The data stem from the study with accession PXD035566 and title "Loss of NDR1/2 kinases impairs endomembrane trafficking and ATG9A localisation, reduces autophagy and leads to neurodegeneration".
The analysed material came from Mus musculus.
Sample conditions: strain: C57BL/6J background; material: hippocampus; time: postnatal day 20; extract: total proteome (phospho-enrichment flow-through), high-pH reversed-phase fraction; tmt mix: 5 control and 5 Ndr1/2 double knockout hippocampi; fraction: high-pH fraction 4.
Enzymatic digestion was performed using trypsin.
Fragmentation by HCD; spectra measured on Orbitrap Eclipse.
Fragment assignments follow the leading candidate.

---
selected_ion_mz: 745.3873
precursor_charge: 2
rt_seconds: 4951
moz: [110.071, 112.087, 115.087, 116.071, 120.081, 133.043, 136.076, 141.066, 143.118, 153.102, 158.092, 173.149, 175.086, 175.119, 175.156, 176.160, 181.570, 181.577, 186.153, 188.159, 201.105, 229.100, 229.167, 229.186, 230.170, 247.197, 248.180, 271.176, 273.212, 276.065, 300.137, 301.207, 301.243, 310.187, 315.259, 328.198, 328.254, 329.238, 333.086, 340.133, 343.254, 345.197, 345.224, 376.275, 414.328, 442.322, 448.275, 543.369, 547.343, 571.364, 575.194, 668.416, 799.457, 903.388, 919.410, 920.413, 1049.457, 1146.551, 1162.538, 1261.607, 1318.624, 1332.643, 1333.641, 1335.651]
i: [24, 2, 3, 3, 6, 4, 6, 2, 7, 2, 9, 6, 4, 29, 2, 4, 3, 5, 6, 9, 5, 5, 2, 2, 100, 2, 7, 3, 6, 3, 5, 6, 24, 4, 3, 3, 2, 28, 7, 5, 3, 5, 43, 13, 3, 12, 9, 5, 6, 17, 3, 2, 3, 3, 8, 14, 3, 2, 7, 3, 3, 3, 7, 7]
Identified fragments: [(112.09, "imm R-NH3"), (133.04, "imm C(cam)"), (158.09, "y1-NH3"), (175.12, "y1"), (230.17, "cleaved tag"), (271.18, "y2-NH3"), (300.14, "internal-PMA"), (301.24, "a1"), (328.20, "y3-NH3"), (329.24, "b1"), (333.09, "internal-C(cam)DG"), (345.22, "y3"), (414.33, "a2"), (442.32, "b2"), (543.37, "a3"), (571.36, "b3"), (575.19, "internal-PMAC(cam)D"), (668.42, "b4"), (799.46, "b5"), (919.41, "y8")]
Assignment: (tmt)-VIEPMAC(cam)DGLR [almost certain, 99%]
PTMs: a TMT 6/10/11-plex tag on the N-terminus and carbamidomethylation on C7 | Theoretical neutral mass: 1488.7632 Da | Backbone bonds with an ion: 7 of 10 | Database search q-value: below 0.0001 | Species: Mus musculus | Precursor neutral mass: 1488.760 Da | Order not fixed by the main ion series: A6-D8, G9-L10